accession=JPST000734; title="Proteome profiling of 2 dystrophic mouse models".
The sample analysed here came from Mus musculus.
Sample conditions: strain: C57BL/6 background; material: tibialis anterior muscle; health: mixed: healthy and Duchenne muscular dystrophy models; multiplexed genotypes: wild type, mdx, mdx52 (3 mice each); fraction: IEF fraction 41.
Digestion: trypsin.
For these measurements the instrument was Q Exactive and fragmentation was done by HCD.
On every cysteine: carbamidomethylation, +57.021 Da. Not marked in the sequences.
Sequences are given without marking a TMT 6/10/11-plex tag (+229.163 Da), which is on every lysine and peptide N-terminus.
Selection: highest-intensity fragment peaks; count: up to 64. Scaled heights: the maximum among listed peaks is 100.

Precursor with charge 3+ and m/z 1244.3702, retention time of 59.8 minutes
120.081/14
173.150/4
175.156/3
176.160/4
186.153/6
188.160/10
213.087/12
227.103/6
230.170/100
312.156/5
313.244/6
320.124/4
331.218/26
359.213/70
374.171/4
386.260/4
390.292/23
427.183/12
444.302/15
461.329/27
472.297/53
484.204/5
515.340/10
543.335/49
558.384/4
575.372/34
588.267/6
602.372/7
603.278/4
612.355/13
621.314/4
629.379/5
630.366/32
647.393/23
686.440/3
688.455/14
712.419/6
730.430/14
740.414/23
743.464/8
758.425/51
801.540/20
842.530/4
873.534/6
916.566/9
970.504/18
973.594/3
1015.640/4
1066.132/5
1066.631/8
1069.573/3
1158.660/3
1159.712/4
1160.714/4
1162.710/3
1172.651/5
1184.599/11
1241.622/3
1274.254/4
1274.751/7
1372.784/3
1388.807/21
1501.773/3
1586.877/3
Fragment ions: no ion series assigned
Top hit: unidentified
Observed mass: 3730.089 Da